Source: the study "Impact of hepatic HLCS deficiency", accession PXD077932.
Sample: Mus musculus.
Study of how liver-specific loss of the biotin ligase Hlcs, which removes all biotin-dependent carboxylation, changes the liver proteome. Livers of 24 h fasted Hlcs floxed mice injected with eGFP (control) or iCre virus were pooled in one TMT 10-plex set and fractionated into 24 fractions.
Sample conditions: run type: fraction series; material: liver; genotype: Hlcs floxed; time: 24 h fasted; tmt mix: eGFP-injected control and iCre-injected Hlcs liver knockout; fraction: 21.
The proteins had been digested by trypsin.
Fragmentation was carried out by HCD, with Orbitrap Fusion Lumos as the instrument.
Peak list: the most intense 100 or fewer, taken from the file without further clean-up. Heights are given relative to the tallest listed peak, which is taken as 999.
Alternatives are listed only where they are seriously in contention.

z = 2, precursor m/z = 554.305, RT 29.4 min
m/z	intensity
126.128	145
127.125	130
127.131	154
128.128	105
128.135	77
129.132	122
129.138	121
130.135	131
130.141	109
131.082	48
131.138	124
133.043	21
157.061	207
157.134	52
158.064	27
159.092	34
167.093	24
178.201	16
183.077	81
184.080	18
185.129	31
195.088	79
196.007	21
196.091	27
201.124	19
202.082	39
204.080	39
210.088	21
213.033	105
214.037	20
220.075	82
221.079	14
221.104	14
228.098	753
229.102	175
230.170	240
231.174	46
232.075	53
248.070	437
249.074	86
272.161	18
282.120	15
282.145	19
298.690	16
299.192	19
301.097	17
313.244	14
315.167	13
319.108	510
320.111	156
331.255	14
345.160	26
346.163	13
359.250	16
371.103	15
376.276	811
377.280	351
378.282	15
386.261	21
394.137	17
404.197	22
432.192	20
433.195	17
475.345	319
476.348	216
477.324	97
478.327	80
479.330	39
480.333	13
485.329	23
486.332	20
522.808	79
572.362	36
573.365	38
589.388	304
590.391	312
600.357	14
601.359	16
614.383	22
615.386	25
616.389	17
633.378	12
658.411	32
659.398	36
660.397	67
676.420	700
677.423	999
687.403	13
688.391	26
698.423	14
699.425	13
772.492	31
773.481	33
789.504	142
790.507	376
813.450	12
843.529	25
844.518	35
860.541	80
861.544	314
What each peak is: 126.128: tag reporter | 127.125: tag reporter | 127.131: tag reporter | 128.128: tag reporter | 128.135: tag reporter | 129.132: tag reporter | 129.138: tag reporter | 130.135: tag reporter | 130.141: tag reporter | 131.138: tag reporter | 133.043: C(cam) immonium | 157.134: internal AL-CO | 185.129: internal AL | 201.124: internal LS | 202.082: internal SN | 204.080: internal C(+57.02)A-CO | 220.075: a2 | 221.079: a2 isotope | 230.170: tag ion | 231.174: tag ion isotope | 232.075: internal C(+57.02)A | 248.070: b2 | 249.074: b2 isotope | 272.161: internal ALS | 301.097: b3-H2O | 315.167: internal LSN | 319.108: b3 | 320.111: b3 isotope | 345.160: internal C(+57.02)AL | 346.163: internal C(+57.02)AL isotope | 359.250: y1-NH3 | 376.276: y1 | 377.280: y1 isotope | 378.282: y1 2nd isotope | 404.197: a4 | 432.192: b4 | 475.345: y2 | 476.348: y2 isotope | 572.362: y3-NH3 | 589.388: y3 | 658.411: y4-H2O | 659.398: y4-NH3 | 676.420: y4 | 789.504: y5 | 860.541: y6
First choice: SC(+57.02)ALSNVK(+229.16), probability 99%
Mods: carbamidomethylation on C2 and a TMT 6/10/11-plex tag on K8; Cleavages seen: 6 of 7; Protein match: Cytosolic 10-formyltetrahydrofolate dehydrogenase (Aldh1l1, Q8R0Y6); Location: 661-668; Taxon: Mus musculus; Observed mass: 1106.595 Da